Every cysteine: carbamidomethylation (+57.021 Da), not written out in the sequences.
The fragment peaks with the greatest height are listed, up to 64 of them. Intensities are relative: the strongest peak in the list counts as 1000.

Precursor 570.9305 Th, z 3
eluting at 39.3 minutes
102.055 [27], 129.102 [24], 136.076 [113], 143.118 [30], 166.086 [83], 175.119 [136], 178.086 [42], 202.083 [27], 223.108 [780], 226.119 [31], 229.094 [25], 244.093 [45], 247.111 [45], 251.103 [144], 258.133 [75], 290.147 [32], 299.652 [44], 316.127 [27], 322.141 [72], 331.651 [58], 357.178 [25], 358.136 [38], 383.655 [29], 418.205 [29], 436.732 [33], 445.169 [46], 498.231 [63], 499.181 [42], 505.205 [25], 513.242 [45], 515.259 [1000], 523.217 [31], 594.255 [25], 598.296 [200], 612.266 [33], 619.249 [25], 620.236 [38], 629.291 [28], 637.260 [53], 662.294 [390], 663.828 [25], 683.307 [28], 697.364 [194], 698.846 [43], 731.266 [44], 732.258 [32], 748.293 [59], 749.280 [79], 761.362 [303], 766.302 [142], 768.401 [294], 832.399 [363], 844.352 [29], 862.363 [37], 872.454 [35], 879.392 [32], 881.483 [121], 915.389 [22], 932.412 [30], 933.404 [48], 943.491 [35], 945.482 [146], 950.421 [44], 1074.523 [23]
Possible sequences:
#1 SYASNNELAVM(ox)PQDR (confidence 99%)
Modifications: oxidation on M11
Formula: C70H111N21O27S
Precursor mass error: +1.0 ppm
Backbone bonds with an ion: 12 of 14
Source protein: PsbP domain-containing protein 1 (KIW84_030677, A0A9D5AUA0)
Precursor neutral mass: 1709.770 Da
Residues the ladder does not order: S1-Y2, S4-N5
Peaks accounted for: 515.259 y4 | 223.108 a2 | 662.294 y5 | 832.399 y7 | 761.362 y6 | 768.401 y7-CH4SO | 598.296 y5-CH4SO | 697.364 y6-CH4SO | 945.482 y8 | 251.103 b2 | 766.302 b7 | 175.119 y1 | 881.483 y8-CH4SO | 136.076 immonium Y | 749.280 b7-NH3 | 258.133 y4(2+) | 322.141 b3 | 498.231 y4-NH3 | 748.293 b7-H2O | 331.651 y5(2+) | 637.260 b6 | 933.404 b9-NH3 | 445.169 int SNNE | 244.093 int NE | 247.111 int VM(ox) | 299.652 y5-CH4SO(2+) | 950.421 b9 | 620.236 b6-NH3 | 358.136 int NNE | 862.363 b8-NH3 | 879.392 b8 | 290.147 y2 | 226.119 int PQ | 523.217 b5 | 932.412 b9-H2O | 418.205 y3 | 102.055 immonium E | 202.083 int SN | 316.127 int SNN | 619.249 b6-H2O | 505.205 b5-H2O | 357.178 int NEL | 229.094 int NN | 1074.523 y9

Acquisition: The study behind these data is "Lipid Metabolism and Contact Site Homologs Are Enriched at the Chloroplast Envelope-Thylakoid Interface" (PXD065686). organism=Lathyrus oleraceus. The study asks how lipids move from the chloroplast envelope to the thylakoid membrane, testing for direct membrane contacts. Pea chloroplast membranes were split into inner envelope and thylakoid fractions and then separated on continuous sucrose gradients. Serial gradient fractions were profiled by proteomics to find proteins enriched in an intermediate-density membrane population. Experimental condition: material: chloroplast membrane fraction; extract: sucrose gradient membrane fraction, in-gel tryptic digest. Protease: trypsin. Source instrument: Orbitrap Eclipse.